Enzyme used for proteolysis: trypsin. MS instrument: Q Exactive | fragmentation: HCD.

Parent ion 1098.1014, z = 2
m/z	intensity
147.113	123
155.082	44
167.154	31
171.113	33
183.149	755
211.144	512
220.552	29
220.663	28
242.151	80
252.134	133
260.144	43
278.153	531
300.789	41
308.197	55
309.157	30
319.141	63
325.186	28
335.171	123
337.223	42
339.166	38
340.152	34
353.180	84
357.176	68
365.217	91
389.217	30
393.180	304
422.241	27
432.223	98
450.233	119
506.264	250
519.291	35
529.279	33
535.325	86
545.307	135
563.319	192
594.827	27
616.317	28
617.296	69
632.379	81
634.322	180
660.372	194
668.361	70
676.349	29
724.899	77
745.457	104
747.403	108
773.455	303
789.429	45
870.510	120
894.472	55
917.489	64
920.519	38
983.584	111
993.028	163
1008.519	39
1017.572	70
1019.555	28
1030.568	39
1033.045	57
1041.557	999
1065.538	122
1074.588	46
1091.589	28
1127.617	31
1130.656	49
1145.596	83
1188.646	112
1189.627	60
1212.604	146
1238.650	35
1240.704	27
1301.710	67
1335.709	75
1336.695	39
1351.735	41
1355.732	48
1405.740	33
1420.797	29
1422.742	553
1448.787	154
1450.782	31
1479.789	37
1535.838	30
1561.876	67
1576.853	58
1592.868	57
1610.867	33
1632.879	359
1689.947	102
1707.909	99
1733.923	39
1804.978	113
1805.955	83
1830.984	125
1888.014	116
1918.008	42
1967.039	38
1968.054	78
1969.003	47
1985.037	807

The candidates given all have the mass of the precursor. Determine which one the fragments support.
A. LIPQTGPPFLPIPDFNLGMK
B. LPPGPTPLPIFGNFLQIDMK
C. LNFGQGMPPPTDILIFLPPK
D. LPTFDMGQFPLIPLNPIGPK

B, which is LPPGPTPLPIFGNFLQIDMK. Matched fragment ions of the b and y series: 5 for A, 32 for B, 5 for C and 5 for D.

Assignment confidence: high, 99%
What each peak is: 147.11 [y1]; 278.15 [y2]; 393.18 [y3]; 506.26 [y4]; 634.32 [y5]; 747.40 [y6]; 894.47 [y7]; 1008.52 [y8]; 1065.54 [y9]; 1212.60 [y10]; 1422.74 [y12]; 1535.84 [y13]; 1632.88 [y14]; 1733.92 [y15]; 1830.98 [y16]; 1888.01 [y17]; 1985.04 [y18]; 993.03 [y18^2+]; 1041.56 [y19^2+]; 211.14 [b2]; 308.20 [b3]; 365.22 [b4]; 563.32 [b6]; 660.37 [b7]; 773.46 [b8]; 870.51 [b9]; 983.58 [b10]; 1130.66 [b11]; 1301.71 [b13]; 1448.79 [b14]; 1561.88 [b15]; 1689.95 [b16]; 260.14 [y2-H2O]; 616.32 [y5-H2O]; 617.30 [y5-NH3]; 1967.04 [y18-H2O]; 1968.05 [y18-NH3]; 1033.05 [y19-NH3^2+]; 545.31 [b6-H2O]; 183.15 [a2]; 337.22 [a4]; 535.33 [a6]; 632.38 [a7]; 745.46 [a8]; 1420.80 [a14]; 155.08 [internal PG]; 242.15 [internal LQ]; 252.13 [internal PPG]; 319.14 [internal FGN]; 353.18 [internal PGPT]; 357.18 [internal QID]; 389.22 [internal FLQ]; 432.22 [internal IFGN]; 450.23 [internal PPGPT]; 529.28 [internal PIFGN]; 676.35 [internal PIFGNF]